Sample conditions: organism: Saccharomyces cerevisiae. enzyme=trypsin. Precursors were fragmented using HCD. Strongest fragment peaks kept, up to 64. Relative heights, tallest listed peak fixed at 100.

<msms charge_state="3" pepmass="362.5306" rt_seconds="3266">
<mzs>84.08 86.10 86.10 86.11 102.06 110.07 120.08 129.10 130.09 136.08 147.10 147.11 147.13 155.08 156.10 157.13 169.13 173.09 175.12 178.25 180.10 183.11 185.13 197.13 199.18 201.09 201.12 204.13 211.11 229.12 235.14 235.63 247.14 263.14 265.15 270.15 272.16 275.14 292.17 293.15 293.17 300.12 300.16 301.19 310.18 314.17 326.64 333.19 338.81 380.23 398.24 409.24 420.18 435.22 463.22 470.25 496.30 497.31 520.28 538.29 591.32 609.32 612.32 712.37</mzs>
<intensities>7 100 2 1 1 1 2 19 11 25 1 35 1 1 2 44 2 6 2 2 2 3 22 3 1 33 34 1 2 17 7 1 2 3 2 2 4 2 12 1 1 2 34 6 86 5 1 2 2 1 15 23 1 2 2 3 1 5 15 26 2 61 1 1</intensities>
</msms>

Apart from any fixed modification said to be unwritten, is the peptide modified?
The answer is yes: oxidation on M3.

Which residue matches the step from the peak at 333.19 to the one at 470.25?
It works out to 137.06, which fits histidine (H) (residue mass 137.06).

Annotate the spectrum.
175.12: y1 +R | 333.19: y3 +GT | 470.25: y4 +H | 235.63: y4++ | 292.17: y5++ +I | 712.37: y6 +E | 199.18: a2 | 86.10: immonium L/I | 102.06: immonium E | 110.07: immonium H

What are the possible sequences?
ILM(ox)EIHGTR
Certainty: 90%

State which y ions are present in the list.
y1, y3, y4, y5 and y6.